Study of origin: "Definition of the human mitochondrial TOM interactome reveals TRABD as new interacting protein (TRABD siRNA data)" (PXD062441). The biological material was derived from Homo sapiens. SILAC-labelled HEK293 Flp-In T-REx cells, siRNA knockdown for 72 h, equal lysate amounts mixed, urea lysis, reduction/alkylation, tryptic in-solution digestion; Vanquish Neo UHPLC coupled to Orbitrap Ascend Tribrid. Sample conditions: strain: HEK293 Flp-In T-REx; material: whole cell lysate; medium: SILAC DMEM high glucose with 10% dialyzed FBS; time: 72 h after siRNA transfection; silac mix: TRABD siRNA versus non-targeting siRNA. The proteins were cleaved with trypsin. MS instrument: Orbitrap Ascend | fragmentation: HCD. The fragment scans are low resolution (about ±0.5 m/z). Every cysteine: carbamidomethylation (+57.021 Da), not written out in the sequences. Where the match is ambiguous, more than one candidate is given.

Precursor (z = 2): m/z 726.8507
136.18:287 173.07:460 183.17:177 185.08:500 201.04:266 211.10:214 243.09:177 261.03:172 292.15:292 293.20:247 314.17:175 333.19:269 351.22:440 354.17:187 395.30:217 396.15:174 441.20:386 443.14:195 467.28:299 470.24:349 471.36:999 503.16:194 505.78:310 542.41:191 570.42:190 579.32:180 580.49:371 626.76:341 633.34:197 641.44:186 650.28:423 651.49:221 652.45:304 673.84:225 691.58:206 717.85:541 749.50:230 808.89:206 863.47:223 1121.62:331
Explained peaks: {"y1": 185.08, "y2": 351.22, "y4": 652.45, "y7^2": 441.20, "y8^2": 505.78, "y9^2": 570.42, "y10^2": 626.76, "b2": 201.04, "b3": 314.17, "b4": 443.14, "y2-18": 333.19, "y7-18": 863.47, "b2-18": 183.17, "a2": 173.07, "precursor-18^2": 717.85}
Leading candidate: SLIEEGGDWDR[Label:13C(6)15N(4)]R[Label:13C(6)15N(4)]
Match confidence: 99%
Also possible: -
Formula: C48[13C]12H93N11[15N]8O22
Calculated monoisotopic mass: 1451.6908 Da
Matched intensity: 41%
Bonds covered: 7 of 11
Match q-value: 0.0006
Measured neutral mass: 1451.687 Da